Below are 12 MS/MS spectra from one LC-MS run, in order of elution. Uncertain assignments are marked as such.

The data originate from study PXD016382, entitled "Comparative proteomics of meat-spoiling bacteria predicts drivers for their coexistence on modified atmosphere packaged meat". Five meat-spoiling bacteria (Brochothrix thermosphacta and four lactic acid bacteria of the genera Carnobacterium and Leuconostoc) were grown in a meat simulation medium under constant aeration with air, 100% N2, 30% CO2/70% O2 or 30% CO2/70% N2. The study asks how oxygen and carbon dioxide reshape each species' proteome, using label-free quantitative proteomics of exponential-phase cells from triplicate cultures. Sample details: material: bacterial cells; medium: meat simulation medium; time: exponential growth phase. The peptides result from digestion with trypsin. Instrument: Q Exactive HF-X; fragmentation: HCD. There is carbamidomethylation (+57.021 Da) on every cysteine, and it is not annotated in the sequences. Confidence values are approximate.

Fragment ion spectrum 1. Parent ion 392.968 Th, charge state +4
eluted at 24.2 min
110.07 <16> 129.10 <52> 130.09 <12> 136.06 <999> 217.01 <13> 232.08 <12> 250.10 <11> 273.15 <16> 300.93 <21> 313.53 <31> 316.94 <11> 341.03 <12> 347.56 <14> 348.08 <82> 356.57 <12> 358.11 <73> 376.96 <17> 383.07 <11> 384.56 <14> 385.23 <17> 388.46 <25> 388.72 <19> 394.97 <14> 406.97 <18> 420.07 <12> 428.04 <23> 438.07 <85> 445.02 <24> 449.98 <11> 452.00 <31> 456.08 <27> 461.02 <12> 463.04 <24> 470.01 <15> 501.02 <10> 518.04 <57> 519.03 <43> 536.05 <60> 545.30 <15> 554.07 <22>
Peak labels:
| m/z | ion |
|---|---|
| 110.07 | immonium H |
| 130.09 | y(1)-NH3 |
| 273.15 | y(5)^2 |
| 385.23 | b(3) |
| 388.46 | parent-H2O^4 |
| 388.72 | parent-H2O^4 isotope |
| 545.30 | y(5) |
Possible sequences:
- RIDHTCLKPEATK - 60%

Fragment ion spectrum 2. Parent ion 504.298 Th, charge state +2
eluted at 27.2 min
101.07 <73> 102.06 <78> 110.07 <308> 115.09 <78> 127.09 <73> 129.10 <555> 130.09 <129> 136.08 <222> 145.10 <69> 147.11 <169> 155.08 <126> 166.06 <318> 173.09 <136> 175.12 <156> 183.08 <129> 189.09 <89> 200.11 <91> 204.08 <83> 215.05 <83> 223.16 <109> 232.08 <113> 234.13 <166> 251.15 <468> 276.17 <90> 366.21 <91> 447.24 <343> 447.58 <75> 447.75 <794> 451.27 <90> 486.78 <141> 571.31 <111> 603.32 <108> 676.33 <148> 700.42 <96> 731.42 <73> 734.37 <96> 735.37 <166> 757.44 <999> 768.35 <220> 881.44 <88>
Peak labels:
| m/z | ion |
|---|---|
| 110.07 | immonium H |
| 175.12 | y(1) |
| 223.16 | a(2) |
| 251.15 | b(2) |
| 447.75 | y(9)^2 |
| 700.42 | y(7) |
| 757.44 | y(8) |
Possible sequences:
- IHGGAVLANR - 90%

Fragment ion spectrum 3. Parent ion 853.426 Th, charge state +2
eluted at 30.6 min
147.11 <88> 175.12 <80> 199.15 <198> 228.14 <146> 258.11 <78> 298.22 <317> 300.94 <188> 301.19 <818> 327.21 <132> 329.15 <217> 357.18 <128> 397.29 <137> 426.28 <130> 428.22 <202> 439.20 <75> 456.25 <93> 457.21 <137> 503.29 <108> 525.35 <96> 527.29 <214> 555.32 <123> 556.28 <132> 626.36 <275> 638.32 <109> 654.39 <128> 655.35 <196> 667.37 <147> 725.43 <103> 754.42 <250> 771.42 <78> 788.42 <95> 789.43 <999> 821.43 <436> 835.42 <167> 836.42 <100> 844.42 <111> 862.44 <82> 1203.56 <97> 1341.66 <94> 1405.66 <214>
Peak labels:
| m/z | ion |
|---|---|
| 147.11 | y(1) |
| 301.19 | y(3) |
| 357.18 | internal-TTPG |
| 503.29 | y(5) |
| 821.43 | parent-CH4SO^2 |
| 844.42 | y(8) |
| 862.44 | b(7) |
| 1203.56 | b(10) |
| 1341.66 | b(12)-CH4SO |
| 1405.66 | b(12) |
Possible sequences:
- M(ox)IRPANYPEDTTPGK - 90%

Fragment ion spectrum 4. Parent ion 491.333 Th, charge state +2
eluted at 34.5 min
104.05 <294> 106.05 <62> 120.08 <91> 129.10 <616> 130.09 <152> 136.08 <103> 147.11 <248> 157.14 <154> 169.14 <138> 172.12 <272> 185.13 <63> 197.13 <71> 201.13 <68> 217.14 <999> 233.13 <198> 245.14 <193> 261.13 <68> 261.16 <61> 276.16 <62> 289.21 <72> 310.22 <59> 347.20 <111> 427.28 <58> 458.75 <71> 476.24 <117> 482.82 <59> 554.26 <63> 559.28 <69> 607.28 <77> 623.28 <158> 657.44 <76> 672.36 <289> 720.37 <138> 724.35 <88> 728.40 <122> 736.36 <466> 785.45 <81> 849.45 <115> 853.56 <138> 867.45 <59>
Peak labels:
| m/z | ion |
|---|---|
| 129.10 | y(1)-H2O |
| 130.09 | y(1)-NH3 |
| 147.11 | y(1) |
| 261.16 | y(2) |
| 427.28 | y(8)^2 |
| 482.82 | parent-NH3^2 |
| 657.44 | y(6) |
| 853.56 | y(8) |
Possible sequences:
- KPVLLAVNK - 90%
Probably mixed in: MIIM(ox)EAEK [z=2] - b(2) 245.14, y(2) 276.16, y(3) 347.20, y(4) 476.24, y(5) 623.28, y(6) 736.36, y(7) 849.45

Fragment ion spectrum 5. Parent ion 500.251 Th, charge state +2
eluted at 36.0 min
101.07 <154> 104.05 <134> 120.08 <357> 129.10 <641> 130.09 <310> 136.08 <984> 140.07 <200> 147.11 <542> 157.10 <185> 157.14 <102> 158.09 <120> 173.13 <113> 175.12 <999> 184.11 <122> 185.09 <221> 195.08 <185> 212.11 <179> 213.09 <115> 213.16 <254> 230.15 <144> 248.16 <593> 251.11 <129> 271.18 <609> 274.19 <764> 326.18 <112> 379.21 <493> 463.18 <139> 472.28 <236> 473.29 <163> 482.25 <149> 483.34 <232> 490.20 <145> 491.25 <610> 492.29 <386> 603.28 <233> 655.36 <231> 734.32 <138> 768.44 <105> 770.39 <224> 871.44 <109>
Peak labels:
| m/z | ion |
|---|---|
| 101.07 | a(1) |
| 104.05 | immonium M |
| 129.10 | y(1)-H2O |
| 130.09 | y(1)-NH3 |
| 136.08 | immonium Y |
| 147.11 | y(1) |
| 212.11 | b(2)-H2O |
| 213.09 | b(2)-NH3 |
| 230.15 | y(2)-H2O |
| 248.16 | y(2) |
| 379.21 | y(3) |
| 490.20 | b(4)-H2O |
| 491.25 | parent-H2O^2 |
| 492.29 | y(4) |
| 603.28 | b(5)-H2O |
| 655.36 | y(5) |
| 770.39 | y(6) |
| 871.44 | y(7) |
Possible sequences:
- QTDYLMTK - 99%

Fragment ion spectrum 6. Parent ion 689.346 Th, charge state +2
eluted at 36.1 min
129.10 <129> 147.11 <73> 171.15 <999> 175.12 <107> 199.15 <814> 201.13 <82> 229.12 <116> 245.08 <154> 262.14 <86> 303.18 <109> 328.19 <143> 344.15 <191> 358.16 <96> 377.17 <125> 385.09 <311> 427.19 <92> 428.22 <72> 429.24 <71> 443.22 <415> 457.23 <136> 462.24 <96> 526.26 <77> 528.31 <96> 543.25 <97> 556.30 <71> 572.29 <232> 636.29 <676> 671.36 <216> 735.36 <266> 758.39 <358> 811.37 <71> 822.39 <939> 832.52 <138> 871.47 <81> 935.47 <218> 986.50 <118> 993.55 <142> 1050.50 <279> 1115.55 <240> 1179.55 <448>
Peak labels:
| m/z | ion |
|---|---|
| 171.15 | a(2) |
| 175.12 | y(1) |
| 199.15 | b(2) |
| 201.13 | internal-IS |
| 229.12 | internal-VE |
| 245.08 | internal-ED |
| 303.18 | y(2) |
| 328.19 | b(3) |
| 344.15 | internal-VED |
| 358.16 | internal-EDI |
| 443.22 | b(4) |
| 457.23 | internal-VEDI |
| 528.31 | a(5) |
| 556.30 | b(5) |
| 572.29 | y(5)-CH4SO |
| 636.29 | y(5) |
| 671.36 | y(6)-CH4SO |
| 735.36 | y(6) |
| 758.39 | y(7)-CH4SO |
| 822.39 | y(7) |
| 871.47 | y(8)-CH4SO |
| 935.47 | y(8) |
| 986.50 | y(9)-CH4SO |
| 1050.50 | y(9) |
| 1115.55 | y(10)-CH4SO |
| 1179.55 | y(10) |
Possible sequences:
- VVEDISVGM(ox)EQR - 99%

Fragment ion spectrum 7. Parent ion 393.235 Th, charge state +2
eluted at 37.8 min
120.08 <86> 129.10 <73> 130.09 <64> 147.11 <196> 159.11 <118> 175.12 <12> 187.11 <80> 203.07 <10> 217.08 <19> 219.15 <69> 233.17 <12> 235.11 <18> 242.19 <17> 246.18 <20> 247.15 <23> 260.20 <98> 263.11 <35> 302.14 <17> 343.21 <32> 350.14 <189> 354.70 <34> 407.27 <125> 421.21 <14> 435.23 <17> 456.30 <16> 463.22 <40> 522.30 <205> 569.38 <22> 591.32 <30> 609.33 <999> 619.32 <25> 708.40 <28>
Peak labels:
| m/z | ion |
|---|---|
| 175.12 | y(1) |
| 217.08 | b(2) |
| 343.21 | y(3) |
| 456.30 | y(4) |
| 522.30 | b(5)-H2O |
| 569.38 | y(5) |
Possible sequences:
- TDLLPAR - 90%

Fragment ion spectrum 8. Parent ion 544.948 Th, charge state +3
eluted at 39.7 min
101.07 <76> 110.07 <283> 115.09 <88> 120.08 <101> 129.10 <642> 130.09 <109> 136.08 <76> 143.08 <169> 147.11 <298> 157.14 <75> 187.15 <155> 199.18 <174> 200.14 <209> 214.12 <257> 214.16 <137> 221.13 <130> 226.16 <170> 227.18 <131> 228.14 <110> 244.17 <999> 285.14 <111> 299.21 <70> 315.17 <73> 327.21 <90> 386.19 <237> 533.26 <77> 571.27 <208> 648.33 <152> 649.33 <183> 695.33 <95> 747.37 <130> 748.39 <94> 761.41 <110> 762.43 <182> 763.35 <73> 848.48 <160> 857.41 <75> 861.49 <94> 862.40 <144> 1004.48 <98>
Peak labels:
| m/z | ion |
|---|---|
| 110.07 | immonium H |
| 120.08 | immonium F |
| 129.10 | y(1)-H2O |
| 130.09 | y(1)-NH3 |
| 147.11 | y(1) |
| 221.13 | a(2) |
| 226.16 | y(2)-H2O |
| 244.17 | y(2) |
| 315.17 | internal-DAK |
| 386.19 | b(3) |
| 533.26 | b(4) |
| 695.33 | b(13)^2 |
Possible sequences:
- TFHFVDVGGDAKDPK - 90%
Probably mixed in: AAALLAESDVK [z=2] - b(2) 143.08, b(3) 214.12, b(4) 327.21, y(6) 648.33, y(7) 761.41

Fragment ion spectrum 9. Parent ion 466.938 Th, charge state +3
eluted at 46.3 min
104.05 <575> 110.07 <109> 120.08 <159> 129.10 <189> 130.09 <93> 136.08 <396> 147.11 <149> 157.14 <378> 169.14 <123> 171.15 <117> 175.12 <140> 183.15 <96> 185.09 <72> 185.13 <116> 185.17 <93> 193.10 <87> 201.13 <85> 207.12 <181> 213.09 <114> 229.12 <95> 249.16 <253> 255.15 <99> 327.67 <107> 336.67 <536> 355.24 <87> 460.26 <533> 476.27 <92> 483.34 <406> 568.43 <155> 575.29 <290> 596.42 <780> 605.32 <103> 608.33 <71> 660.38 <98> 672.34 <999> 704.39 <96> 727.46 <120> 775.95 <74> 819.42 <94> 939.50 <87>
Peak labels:
| m/z | ion |
|---|---|
| 104.05 | immonium M |
| 157.14 | internal-LA-CO |
| 175.12 | y(1) |
| 185.09 | internal-SP |
| 185.13 | internal-LA |
| 213.09 | internal-PD |
| 255.15 | y(2)-NH3 |
| 327.67 | y(6)-H2O^2 |
| 336.67 | y(6)^2 |
| 355.24 | internal-GLAL |
| 460.26 | y(4) |
| 483.34 | b(5) |
| 568.43 | a(6) |
| 575.29 | y(5) |
| 596.42 | b(6) |
| 672.34 | y(6) |
| 727.46 | b(7) |
Possible sequences:
- KGLALIMPDTSPR - 99%

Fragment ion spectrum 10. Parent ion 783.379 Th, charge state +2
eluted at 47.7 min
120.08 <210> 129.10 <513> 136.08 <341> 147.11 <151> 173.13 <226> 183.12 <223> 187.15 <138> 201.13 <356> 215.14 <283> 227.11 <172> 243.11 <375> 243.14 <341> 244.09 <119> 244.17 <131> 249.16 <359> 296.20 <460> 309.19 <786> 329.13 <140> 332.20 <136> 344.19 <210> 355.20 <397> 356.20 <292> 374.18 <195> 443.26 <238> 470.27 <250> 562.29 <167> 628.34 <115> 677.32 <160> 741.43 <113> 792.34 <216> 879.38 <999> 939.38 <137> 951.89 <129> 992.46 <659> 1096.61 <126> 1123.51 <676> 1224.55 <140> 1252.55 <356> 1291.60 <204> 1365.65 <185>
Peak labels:
| m/z | ion |
|---|---|
| 129.10 | y(1)-H2O |
| 147.11 | y(1) |
| 173.13 | a(2) |
| 183.12 | b(2)-H2O |
| 187.15 | internal-TL-CO |
| 201.13 | b(2) |
| 215.14 | internal-TL |
| 243.14 | internal-LE |
| 244.09 | internal-EN |
| 296.20 | b(3)-H2O |
| 332.20 | y(3) |
| 344.19 | internal-TLE |
| 374.18 | internal-LEM |
| 443.26 | b(4) |
| 562.29 | y(5) |
| 677.32 | y(6) |
| 792.34 | y(7) |
| 879.38 | y(8) |
| 992.46 | y(9) |
| 1123.51 | y(10) |
| 1252.55 | y(11) |
| 1365.65 | y(12) |
Possible sequences:
- VTLEMLSDDTENAK - 90%

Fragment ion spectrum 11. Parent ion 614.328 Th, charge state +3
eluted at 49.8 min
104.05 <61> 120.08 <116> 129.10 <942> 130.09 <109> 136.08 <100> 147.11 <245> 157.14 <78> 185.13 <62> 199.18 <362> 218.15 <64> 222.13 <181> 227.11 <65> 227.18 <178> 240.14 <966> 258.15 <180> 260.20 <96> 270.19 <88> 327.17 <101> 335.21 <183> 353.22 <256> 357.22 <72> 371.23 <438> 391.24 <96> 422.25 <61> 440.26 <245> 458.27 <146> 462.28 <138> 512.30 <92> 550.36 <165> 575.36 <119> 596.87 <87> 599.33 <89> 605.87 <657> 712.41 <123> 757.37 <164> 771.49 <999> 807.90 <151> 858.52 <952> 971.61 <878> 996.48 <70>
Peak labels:
| m/z | ion |
|---|---|
| 104.05 | immonium M |
| 120.08 | immonium F |
| 129.10 | y(1)-H2O |
| 130.09 | y(1)-NH3 |
| 136.08 | immonium Y |
| 147.11 | y(1) |
| 199.18 | a(2) |
| 218.15 | y(2) |
| 227.18 | b(2) |
| 757.37 | y(12)^2 |
| 807.90 | y(13)^2 |
| 996.48 | y(8) |
Possible sequences:
- IITPEYKEEMFELAK - 90%
Probably mixed in: EKLSPVLAMIK [z=2] - b(2) 258.15, y(2) 260.20, b(3) 371.23, y(3) 391.24, b(4) 458.27, y(4) 462.28, y(5) 575.36, y(7) 771.49, y(8) 858.52, y(9) 971.61

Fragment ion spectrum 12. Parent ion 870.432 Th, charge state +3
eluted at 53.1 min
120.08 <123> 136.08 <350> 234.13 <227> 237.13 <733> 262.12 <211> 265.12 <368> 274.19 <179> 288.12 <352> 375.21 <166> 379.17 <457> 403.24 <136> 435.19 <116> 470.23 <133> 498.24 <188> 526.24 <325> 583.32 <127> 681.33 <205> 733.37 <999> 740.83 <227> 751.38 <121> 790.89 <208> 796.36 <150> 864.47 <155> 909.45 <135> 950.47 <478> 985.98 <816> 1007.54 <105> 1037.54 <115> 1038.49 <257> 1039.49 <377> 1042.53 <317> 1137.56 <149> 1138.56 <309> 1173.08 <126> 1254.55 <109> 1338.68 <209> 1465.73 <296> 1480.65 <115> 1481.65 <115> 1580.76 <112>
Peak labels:
| m/z | ion |
|---|---|
| 120.08 | immonium F |
| 136.08 | immonium Y |
| 234.13 | internal-NF-CO |
| 237.13 | a(2) |
| 262.12 | internal-NF |
| 265.12 | b(2) |
| 274.19 | y(2) |
| 375.21 | internal-NFI |
| 379.17 | b(3) |
| 403.24 | y(3) |
| 435.19 | internal-YGVD |
| 498.24 | a(4) |
| 526.24 | b(4) |
| 681.33 | y(5) |
| 733.37 | y(12)^2 |
| 790.89 | y(13)^2 |
| 796.36 | y(6) |
| 909.45 | y(7) |
| 950.47 | y(16)^2 |
| 985.98 | y(17)^2 |
| 1037.54 | y(8) |
| 1042.53 | y(18)^2 |
| 1173.08 | y(20)^2 |
| 1465.73 | y(12) |
| 1580.76 | y(13) |
Possible sequences:
- TYNFIAYGVDPTTEKIDYDEVR - 99%